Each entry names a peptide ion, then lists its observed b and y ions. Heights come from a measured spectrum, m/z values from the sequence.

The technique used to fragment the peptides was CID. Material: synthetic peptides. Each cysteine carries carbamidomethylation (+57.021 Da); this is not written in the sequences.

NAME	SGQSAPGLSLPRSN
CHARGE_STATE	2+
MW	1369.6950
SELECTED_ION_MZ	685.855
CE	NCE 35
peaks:
mz:273.119 ab:3 = b3
mz:360.151 ab:1 = b4
mz:431.188 ab:15 = b5
mz:470.764 ab:3 = y9^2
mz:473.247 ab:29 = y4
mz:506.283 ab:1 = y10^2
mz:549.799 ab:2 = y11^2
mz:585.263 ab:1 = b7
mz:586.331 ab:9 = y5
mz:613.828 ab:2 = y12^2
mz:619.828 ab:2 = b13^2
mz:673.363 ab:13 = y6
mz:698.347 ab:4 = b8
mz:785.379 ab:5 = b9
mz:786.447 ab:3 = y7
mz:843.468 ab:3 = y8
mz:898.463 ab:12 = b10
mz:940.521 ab:100 = y9
mz:1011.558 ab:5 = y10
mz:1098.590 ab:5 = y11
//

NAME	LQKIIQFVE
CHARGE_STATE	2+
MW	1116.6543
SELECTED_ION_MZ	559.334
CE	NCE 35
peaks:
mz:242.150 ab:16 = b2
mz:247.129 ab:23 = y2
mz:370.245 ab:10 = b3
mz:394.197 ab:17 = y3
mz:436.274 ab:15 = b7^2
mz:483.329 ab:17 = b4
mz:485.808 ab:100 = b8^2
mz:502.792 ab:4 = y8^2
mz:522.256 ab:37 = y4
mz:596.413 ab:45 = b5
mz:635.340 ab:9 = y5
mz:724.472 ab:33 = b6
mz:748.424 ab:9 = y6
mz:871.540 ab:27 = b7
mz:876.519 ab:26 = y7
mz:970.608 ab:23 = b8
//

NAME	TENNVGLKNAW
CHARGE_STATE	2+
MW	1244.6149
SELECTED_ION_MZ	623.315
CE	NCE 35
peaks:
mz:205.097 ab:19 = y1
mz:231.098 ab:8 = b2
mz:276.134 ab:11 = y2
mz:316.182 ab:2 = y5^2
mz:344.692 ab:3 = y6^2
mz:345.140 ab:2 = b3
mz:390.177 ab:5 = y3
mz:459.183 ab:9 = b4
mz:485.751 ab:5 = b9^2
mz:508.270 ab:8 = y9^2
mz:518.272 ab:58 = y4
mz:521.270 ab:40 = b10^2
mz:558.252 ab:43 = b5
mz:572.791 ab:3 = y10^2
mz:615.273 ab:38 = b6
mz:631.356 ab:6 = y5
mz:688.378 ab:100 = y6
mz:728.357 ab:13 = b7
mz:787.446 ab:15 = y7
mz:856.452 ab:7 = b8
mz:901.489 ab:8 = y8
mz:970.495 ab:15 = b9
mz:1015.532 ab:19 = y9
mz:1041.532 ab:54 = b10
//

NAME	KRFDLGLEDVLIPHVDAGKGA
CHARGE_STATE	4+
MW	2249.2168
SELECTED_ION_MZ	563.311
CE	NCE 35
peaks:
mz:216.640 ab:1 = b3^2
mz:274.153 ab:3 = b4^2
mz:275.171 ab:3 = y3
mz:284.484 ab:2 = y9^3
mz:285.203 ab:3 = b2
mz:309.166 ab:2 = y7^2
mz:322.179 ab:2 = y10^3
mz:330.695 ab:4 = b5^2
mz:332.193 ab:5 = y4
mz:359.206 ab:7 = b6^2
mz:377.696 ab:24 = y8^2
mz:391.880 ab:2 = b10^3
mz:392.896 ab:8 = y12^3
mz:403.230 ab:19 = y5
mz:415.748 ab:51 = b7^2
mz:426.222 ab:100 = y9^2
mz:429.575 ab:5 = b11^3
mz:431.238 ab:1 = y13^3
mz:432.272 ab:1 = b3
mz:467.270 ab:4 = b12^3
mz:474.253 ab:5 = y14^3
mz:480.269 ab:45 = b8^2
mz:482.764 ab:52 = y10^2
mz:499.621 ab:3 = b13^3
mz:511.947 ab:5 = y15^3
mz:518.257 ab:30 = y6
mz:530.954 ab:4 = y16^3
mz:537.783 ab:49 = b9^2
mz:539.306 ab:94 = y11^2
mz:545.307 ab:42 = b14^3
mz:547.299 ab:22 = b4
mz:568.649 ab:3 = y17^3
mz:578.330 ab:19 = b15^3
mz:587.317 ab:52 = b10^2
mz:588.840 ab:30 = y12^2
mz:617.325 ab:42 = y7
mz:640.351 ab:2 = b17^3
mz:643.859 ab:58 = b11^2
mz:646.354 ab:87 = y13^2
mz:656.014 ab:2 = y19^3
mz:659.358 ab:9 = b18^3
mz:660.383 ab:13 = b5
mz:700.401 ab:37 = b12^2
mz:702.057 ab:29 = b19^3
mz:708.048 ab:6 = y20^3
mz:710.875 ab:53 = y14^2
mz:717.404 ab:16 = b6
mz:748.927 ab:9 = b13^2
mz:754.384 ab:8 = y8
mz:767.417 ab:5 = y15^2
mz:795.928 ab:8 = y16^2
mz:817.457 ab:8 = b14^2
mz:830.488 ab:23 = b7
mz:851.437 ab:86 = y9
mz:852.470 ab:45 = y17^2
mz:924.504 ab:2 = b16^2
mz:959.531 ab:4 = b8
mz:960.023 ab:5 = b17^2
mz:964.521 ab:6 = y10
mz:988.534 ab:3 = b18^2
mz:1074.558 ab:2 = b9
mz:1077.605 ab:3 = y11
//

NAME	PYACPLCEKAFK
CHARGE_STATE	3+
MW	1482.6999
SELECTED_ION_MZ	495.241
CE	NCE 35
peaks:
mz:183.113 ab:1 = y3^2
mz:247.160 ab:4 = y4^2
mz:261.123 ab:11 = b2
mz:294.181 ab:2 = y2
mz:332.160 ab:5 = b3
mz:365.218 ab:4 = y3
mz:391.697 ab:3 = y6^2
mz:448.239 ab:2 = y7^2
mz:576.781 ab:15 = y9^2
mz:589.244 ab:8 = b5
mz:595.770 ab:4 = b10^2
mz:612.299 ab:100 = y10^2
mz:622.356 ab:7 = y5
mz:669.305 ab:6 = b11^2
mz:693.831 ab:58 = y11^2
mz:702.328 ab:6 = b6
mz:782.387 ab:20 = y6
mz:895.471 ab:2 = y7
mz:991.401 ab:2 = b8
mz:992.523 ab:15 = y8
//

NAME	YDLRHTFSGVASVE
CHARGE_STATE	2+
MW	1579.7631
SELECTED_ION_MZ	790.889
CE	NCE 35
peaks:
mz:247.129 ab:3 = y2
mz:405.198 ab:10 = y4
mz:467.233 ab:3 = b7^2
mz:510.749 ab:8 = b8^2
mz:539.259 ab:28 = b9^2
mz:548.283 ab:10 = b4
mz:561.288 ab:5 = y6
mz:588.793 ab:77 = b10^2
mz:595.302 ab:5 = y11^2
mz:624.312 ab:82 = b11^2
mz:648.320 ab:13 = y7
mz:651.844 ab:62 = y12^2
mz:667.828 ab:64 = b12^2
mz:685.342 ab:18 = b5
mz:709.357 ab:100 = y13^2
mz:717.362 ab:62 = b13^2
mz:896.436 ab:3 = y9
mz:933.458 ab:33 = b7
mz:1020.490 ab:13 = b8
mz:1033.495 ab:10 = y10
mz:1077.511 ab:8 = b9
mz:1176.580 ab:51 = b10
mz:1189.596 ab:3 = y11
mz:1247.617 ab:23 = b11
mz:1334.649 ab:5 = b12
//

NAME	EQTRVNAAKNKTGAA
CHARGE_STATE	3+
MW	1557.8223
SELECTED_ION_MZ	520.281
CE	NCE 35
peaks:
mz:258.108 ab:4 = b2
mz:281.153 ab:7 = y6^2
mz:319.161 ab:4 = y4
mz:345.201 ab:18 = y7^2
mz:380.719 ab:18 = y8^2
mz:400.206 ab:11 = b7^2
mz:416.238 ab:21 = y9^2
mz:435.725 ab:11 = b8^2
mz:447.256 ab:18 = y5
mz:473.259 ab:36 = y10^2
mz:499.773 ab:39 = b9^2
mz:556.794 ab:14 = b10^2
mz:561.299 ab:100 = y6
mz:600.844 ab:21 = y12^2
mz:614.326 ab:7 = b5
mz:620.841 ab:14 = b11^2
mz:651.368 ab:100 = y13^2
mz:671.365 ab:43 = b12^2
mz:689.394 ab:75 = y7
mz:699.876 ab:7 = b13^2
mz:715.397 ab:11 = y14^2
mz:728.369 ab:11 = b6
mz:735.395 ab:21 = b14^2
mz:760.431 ab:21 = y8
mz:799.406 ab:14 = b7
mz:831.468 ab:7 = y9
mz:870.443 ab:32 = b8
//